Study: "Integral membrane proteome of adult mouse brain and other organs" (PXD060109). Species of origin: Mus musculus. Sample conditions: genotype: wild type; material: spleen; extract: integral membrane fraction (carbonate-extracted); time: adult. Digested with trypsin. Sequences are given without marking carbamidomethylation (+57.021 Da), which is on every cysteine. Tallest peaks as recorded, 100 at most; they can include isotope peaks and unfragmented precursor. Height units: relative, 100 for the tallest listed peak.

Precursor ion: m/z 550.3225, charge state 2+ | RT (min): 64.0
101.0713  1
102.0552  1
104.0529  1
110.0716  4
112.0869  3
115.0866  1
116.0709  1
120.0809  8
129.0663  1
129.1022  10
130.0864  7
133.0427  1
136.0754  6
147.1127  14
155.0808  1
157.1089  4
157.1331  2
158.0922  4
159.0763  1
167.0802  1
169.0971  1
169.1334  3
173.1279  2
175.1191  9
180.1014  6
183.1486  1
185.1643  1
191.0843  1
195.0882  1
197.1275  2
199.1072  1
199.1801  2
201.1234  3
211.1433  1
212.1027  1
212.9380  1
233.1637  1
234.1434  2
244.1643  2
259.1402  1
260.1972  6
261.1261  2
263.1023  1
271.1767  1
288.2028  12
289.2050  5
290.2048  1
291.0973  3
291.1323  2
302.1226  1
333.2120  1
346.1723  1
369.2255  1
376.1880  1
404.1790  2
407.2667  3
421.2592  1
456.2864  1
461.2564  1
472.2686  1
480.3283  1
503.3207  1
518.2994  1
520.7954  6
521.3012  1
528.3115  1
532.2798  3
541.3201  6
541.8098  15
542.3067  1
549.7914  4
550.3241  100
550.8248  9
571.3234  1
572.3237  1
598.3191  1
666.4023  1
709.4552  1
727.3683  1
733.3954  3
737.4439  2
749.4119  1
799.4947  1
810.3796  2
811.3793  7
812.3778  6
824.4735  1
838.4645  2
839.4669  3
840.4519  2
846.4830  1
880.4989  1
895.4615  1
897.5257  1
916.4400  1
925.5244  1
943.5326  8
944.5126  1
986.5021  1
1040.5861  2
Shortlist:
* RPILWASTR, probability 0.99
Modifications: none; Theoretical neutral mass: 1098.6298 Da; Cleavages seen: 8 of 8; Precursor neutral mass: 1098.630 Da
Matched peaks:
112.0869 imm(R-NH3)
157.1089 y1-H2O
158.0922 y1-NH3
175.1191 y1
259.1402 y2-NH3
346.1723 y3-NH3
369.2255 b6(2+)
472.2686 y8(2+)
480.3283 b4
541.3201 prec-H2O(2+)
541.8098 prec-NH3(2+)
542.3067 prec-NH3(2+) M+1
550.3241 prec(2+)
550.8248 prec(2+) M+1
666.4023 b5
733.3954 y6
737.4439 b6
824.4735 b7
846.4830 y7
897.5257 a8
925.5244 b8
943.5326 y8